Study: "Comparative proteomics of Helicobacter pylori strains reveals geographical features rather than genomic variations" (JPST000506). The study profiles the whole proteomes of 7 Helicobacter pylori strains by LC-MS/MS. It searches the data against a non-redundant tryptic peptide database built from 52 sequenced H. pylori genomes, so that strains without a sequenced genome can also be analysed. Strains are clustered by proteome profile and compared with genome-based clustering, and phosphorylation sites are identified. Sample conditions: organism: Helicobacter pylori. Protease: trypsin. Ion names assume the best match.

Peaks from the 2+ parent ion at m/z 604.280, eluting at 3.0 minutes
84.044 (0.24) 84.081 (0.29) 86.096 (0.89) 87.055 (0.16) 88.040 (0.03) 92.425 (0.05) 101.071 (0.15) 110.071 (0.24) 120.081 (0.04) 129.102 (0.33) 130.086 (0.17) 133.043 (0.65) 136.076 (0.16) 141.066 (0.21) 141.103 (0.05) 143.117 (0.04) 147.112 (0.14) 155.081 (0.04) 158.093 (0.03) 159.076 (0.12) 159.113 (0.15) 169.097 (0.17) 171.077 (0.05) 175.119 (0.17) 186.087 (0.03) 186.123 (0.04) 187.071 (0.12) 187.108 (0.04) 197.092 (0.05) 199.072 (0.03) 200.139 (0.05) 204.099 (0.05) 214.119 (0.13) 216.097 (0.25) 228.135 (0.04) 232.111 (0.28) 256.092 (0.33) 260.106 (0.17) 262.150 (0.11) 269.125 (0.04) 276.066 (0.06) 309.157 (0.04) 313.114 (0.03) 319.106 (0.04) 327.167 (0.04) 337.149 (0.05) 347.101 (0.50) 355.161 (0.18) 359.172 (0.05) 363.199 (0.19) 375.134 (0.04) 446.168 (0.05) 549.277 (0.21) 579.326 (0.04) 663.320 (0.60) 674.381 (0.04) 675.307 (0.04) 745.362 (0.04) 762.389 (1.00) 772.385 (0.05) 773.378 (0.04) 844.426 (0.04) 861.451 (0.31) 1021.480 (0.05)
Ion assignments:
87.055: imm. N
133.043: imm. C(cam)
158.093: y1-NH3
159.076: a2
175.119: y1
187.071: b2
262.150: y2
319.106: a3
347.101: b3
359.172: int C[Carbamidomethyl]VV
363.199: y3
375.134: int N[Deamidated]C[Carbamidomethyl]V
446.168: b4
549.277: y4
663.320: y5
745.362: y6-NH3
762.389: y6
844.426: y7-NH3
861.451: y7
1021.480: y8
Best candidate: AN[Deamidated]C[Carbamidomethyl]VVNWTSR (firm)
Modifications: deamidation on N2 and carbamidomethylation on C3
Calculated mass: 1206.5452 Da
Bond coverage: 8 of 9
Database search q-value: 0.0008
Precursor neutral mass: 1206.545 Da
Order not shown by the fragments: A1-N2